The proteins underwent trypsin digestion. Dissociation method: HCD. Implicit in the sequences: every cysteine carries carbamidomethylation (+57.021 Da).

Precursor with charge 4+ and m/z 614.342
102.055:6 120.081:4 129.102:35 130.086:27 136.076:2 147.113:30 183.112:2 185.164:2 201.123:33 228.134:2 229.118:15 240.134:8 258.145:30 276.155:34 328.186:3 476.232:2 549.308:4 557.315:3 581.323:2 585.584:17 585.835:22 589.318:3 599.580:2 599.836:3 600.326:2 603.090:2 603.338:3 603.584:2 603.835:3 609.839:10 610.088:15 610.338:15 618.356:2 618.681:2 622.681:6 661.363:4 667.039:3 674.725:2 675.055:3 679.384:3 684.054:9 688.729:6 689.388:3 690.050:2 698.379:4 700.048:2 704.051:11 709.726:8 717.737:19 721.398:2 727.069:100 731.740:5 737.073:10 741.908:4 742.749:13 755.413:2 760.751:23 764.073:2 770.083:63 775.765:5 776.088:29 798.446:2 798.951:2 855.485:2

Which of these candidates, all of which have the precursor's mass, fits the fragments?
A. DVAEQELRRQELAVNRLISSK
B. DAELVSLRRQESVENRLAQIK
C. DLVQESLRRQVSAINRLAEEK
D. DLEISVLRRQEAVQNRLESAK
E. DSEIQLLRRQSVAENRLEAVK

Select C (DLVQESLRRQVSAINRLAEEK).

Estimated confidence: 99%
Assignments:
b19+++: 727.069
b20+++: 770.083
y1-H2O: 129.102
y2: 276.155
a2: 201.123
y2-H2O: 258.145
y1: 147.113
y1-NH3: 130.086
y20++++ iso1: 585.835
y20++++: 585.584
p-NH3++++: 610.088
b2: 229.118
p-NH3++++ iso1: 610.338
y19+++: 742.749
p-H2O++++: 609.839
b18+++: 684.054
y18+++: 709.726
immonium E: 102.055
b16+++: 622.681
b9++: 549.308
b13++: 741.908
b3: 328.186
y14+++: 557.315
y5: 589.318
y17+++: 667.039
y4: 476.232
int(VQ): 228.134
b14++ iso1: 798.951
b14++: 798.446